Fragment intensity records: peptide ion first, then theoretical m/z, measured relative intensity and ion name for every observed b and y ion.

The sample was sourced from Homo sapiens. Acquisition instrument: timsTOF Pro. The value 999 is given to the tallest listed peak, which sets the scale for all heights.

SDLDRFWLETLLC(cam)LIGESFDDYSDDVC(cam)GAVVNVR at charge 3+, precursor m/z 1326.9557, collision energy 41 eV
	388.230=634 y3
	487.299=913 y4
	586.367=932 y5
	657.404=255 y6
	688.846=183 b11++
	714.426=192 y7
	734.347=653 b6
	745.388=312 b12++
	784.854=471 y14++
	825.403=538 b13++
	874.456=999 y8
	881.945=706 b14++
	920.426=466 b7
	938.487=572 b15++
	959.418=591 y17++
	966.998=250 b16++
	973.525=476 y9
	1023.939=485 y18++
	1031.519=293 b17++
	1033.510=221 b8
	1052.450=572 y19++
	1075.035=461 b18++
	1088.552=312 y10
	1108.992=552 y20++
	1148.570=106 b19++
	1162.553=230 b9
	1165.534=322 y21++
	1203.579=298 y11
	1206.083=230 b20++
	1245.549=341 y22++
	1263.597=365 b21++
	1263.600=115 b10
	1290.611=653 y12
	1345.128=500 b22++
	1358.633=307 y24++
	1376.684=250 b11
	1388.644=322 b23++
	1453.674=216 y13
	1473.678=202 y26++
	1489.769=86 b12
	1503.671=428 b25++
	1553.205=331 b26++
	1623.260=139 y28++
	1649.799=187 b13

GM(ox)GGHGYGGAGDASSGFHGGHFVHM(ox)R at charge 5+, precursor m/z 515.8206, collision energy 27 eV
	262.086=696 b3
	322.154=542 y2
	353.179=482 y5++
	450.219=820 y7++
	459.213=268 y3
	459.680=999 b11++
	478.730=577 y8++
	513.187=214 b6
	517.193=313 b12++
	547.259=929 y9++
	558.282=149 y4
	620.793=393 y10++
	649.304=482 y11++
	676.251=492 b7
	692.820=398 y12++
	705.350=457 y5
	733.272=383 b8
	736.336=651 y13++
	771.855=557 y14++
	790.294=45 b9
	810.318=661 b18++
	829.368=691 y15++
	842.409=447 y6
	857.879=577 y16++
	899.430=273 y7
	956.452=403 y8
	1093.511=214 y9
	1259.530=60 y25++

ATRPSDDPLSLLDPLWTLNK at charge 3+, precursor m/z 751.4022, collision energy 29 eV
	261.156=671 y2
	420.696=999 b8++
	436.255=671 y7++
	475.287=685 y4
	477.238=797 b9++
	493.769=496 y8++
	520.754=789 b10++
	550.311=824 y9++
	577.296=818 b11++
	628.305=705 b6
	633.838=685 b12++
	661.367=957 y5
	691.352=650 b13++
	743.332=671 b7
	840.385=699 b8
	871.504=440 y7
	953.469=803 b9
	986.531=349 y8
	1040.501=468 b10
	1040.557=447 y18++
	1099.615=566 y9
	1153.585=657 b11
	1212.699=217 y10
	1266.669=342 b12
	1299.731=426 y11
	1381.696=280 b13

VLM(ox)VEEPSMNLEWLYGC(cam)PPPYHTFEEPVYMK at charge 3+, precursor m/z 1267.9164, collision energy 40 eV
	459.264=772 b4
	588.306=529 b5
	717.349=730 b6
	976.440=798 y16++
	1032.474=252 b9
	1057.971=646 y17++
	1672.243=999 y27++

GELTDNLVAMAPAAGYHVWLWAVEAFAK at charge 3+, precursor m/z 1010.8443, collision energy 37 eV
	735.404=391 y7
	743.357=348 b7
	842.425=669 b8
	856.409=999 b17++
	913.463=87 b9
	921.483=469 y8
	958.496=460 y17++
	1095.054=652 y20++
	1115.540=200 b11
	1144.588=747 y21++

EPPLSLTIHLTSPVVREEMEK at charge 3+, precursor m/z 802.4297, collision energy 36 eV
	227.103=673 b2
	324.155=999 b3
	333.144=928 y5++
	524.271=978 b5
	558.790=744 y9++
	652.829=609 y11++
	709.371=765 y12++
	777.901=609 y13++
	821.382=354 y6
	834.443=638 y14++
	884.967=376 y15++
	941.509=985 y16++
	985.025=276 y17++
	1041.567=602 y18++
	1065.567=404 b19++
	1090.093=283 y19++
	1304.651=517 y11